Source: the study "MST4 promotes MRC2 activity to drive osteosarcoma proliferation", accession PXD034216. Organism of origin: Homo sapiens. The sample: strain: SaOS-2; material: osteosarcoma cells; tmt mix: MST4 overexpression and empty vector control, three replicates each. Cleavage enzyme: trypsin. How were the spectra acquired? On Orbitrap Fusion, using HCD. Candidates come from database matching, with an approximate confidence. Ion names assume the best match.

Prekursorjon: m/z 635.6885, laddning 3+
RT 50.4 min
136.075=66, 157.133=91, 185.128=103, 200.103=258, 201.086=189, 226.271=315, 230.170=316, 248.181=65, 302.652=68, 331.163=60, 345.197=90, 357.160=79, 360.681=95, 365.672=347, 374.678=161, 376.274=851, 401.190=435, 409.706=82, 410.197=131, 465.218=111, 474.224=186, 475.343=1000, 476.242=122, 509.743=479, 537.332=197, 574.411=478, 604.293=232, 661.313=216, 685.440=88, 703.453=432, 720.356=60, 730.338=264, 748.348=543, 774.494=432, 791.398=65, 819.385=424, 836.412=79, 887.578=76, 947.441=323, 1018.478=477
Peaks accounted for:
ion	m/z
y1	376.27
y2	475.34
y3	574.41
y4	703.45
y5	774.49
y6	887.58
b1	345.20
b3	604.29
b4	661.31
b5	748.35
b6	819.39
b7	947.44
b8	1018.48
y4-H2O	685.44
b5-H2O	730.34
a5	720.36
internal AL-CO	157.13
internal AL	185.13
internal AQ	200.10
internal AE	201.09
whole tag	230.17
Sequence: (tmt)-DMQGSAQALAEVVK(tmt)
ID confidence: 99%
Formula: C76[13C]8H143N19[15N]2O26S | Precursor error: -0.3 ppm | Share of listed intensity explained: 69% | Backbone bonds with an ion: 12 of 13 | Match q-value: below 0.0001 | Protein match: Dystonin (DST, Q03001) | Protein positions: 3692-3705 | Measured neutral mass: 1904.044 Da